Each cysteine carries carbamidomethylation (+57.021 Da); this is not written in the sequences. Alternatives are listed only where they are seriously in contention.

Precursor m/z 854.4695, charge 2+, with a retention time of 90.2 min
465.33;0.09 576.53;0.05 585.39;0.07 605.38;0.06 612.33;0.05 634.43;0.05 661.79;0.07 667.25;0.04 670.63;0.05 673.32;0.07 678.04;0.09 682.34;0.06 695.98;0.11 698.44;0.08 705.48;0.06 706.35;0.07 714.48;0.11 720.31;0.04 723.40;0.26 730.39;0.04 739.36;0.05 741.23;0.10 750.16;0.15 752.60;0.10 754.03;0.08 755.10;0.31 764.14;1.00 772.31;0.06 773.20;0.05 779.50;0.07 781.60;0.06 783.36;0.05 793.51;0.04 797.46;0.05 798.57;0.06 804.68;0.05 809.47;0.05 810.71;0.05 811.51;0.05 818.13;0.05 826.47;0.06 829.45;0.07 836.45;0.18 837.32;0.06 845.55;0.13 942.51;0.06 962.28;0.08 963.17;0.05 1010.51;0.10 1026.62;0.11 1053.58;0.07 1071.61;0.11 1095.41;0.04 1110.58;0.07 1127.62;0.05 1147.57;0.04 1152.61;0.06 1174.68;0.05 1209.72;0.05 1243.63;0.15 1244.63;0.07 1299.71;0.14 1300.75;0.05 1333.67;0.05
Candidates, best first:
  GFLGPIIKAETGDKVY: 99%
Precursor error: +0.1 ppm | Intensity explained: 45% | Cleavages seen: 11 of 15 | Organism: Homo sapiens
Peak identities:
465.33;0.09(?) 576.53;0.05(?) 585.39;0.07(b6) 605.38;0.06(?) 612.33;0.05(?) 634.43;0.05(?) 661.79;0.07(?) 667.25;0.04(?) 670.63;0.05(?) 673.32;0.07(?) 678.04;0.09(?) 682.34;0.06(y6) 695.98;0.11(y13++) 698.44;0.08(b7) 705.48;0.06(?) 706.35;0.07(?) 714.48;0.11(b14++) 720.31;0.04(?) 723.40;0.26(?) 730.39;0.04(?) 739.36;0.05(?) 741.23;0.10(?) 750.16;0.15(?) 752.60;0.10(y14++) 754.03;0.08(?) 755.10;0.31(b15-H2O++) 764.14;1.00(b15++) 772.31;0.06(?) 773.20;0.05(?) 779.50;0.07(?) 781.60;0.06(?) 783.36;0.05(?) 793.51;0.04(?) 797.46;0.05(?) 798.57;0.06(a8) 804.68;0.05(?) 809.47;0.05(b8-NH3) 810.71;0.05(?) 811.51;0.05(?) 818.13;0.05(?) 826.47;0.06(b8) 829.45;0.07(?) 836.45;0.18(?) 837.32;0.06(?) 845.55;0.13(p-H2O++) 942.51;0.06(?) 962.28;0.08(?) 963.17;0.05(?) 1010.51;0.10(y9) 1026.62;0.11(b10) 1053.58;0.07(?) 1071.61;0.11(?) 1095.41;0.04(?) 1110.58;0.07(b11-NH3) 1127.62;0.05(b11) 1147.57;0.04(?) 1152.61;0.06(?) 1174.68;0.05(?) 1209.72;0.05(?) 1243.63;0.15(?) 1244.63;0.07(?) 1299.71;0.14(b13) 1300.75;0.05(b13 13C) 1333.67;0.05(y12)

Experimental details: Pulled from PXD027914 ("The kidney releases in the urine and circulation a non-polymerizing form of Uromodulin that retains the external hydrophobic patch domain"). Taxonomy: Homo sapiens. Sample conditions: method: Orbitrap Fusion Lumos, chymotrypsin digest, CID. Digestion of the proteins employed chymotrypsin. Spectra were acquired by CID fragmentation. The fragment scans are low resolution (about ±0.5 m/z).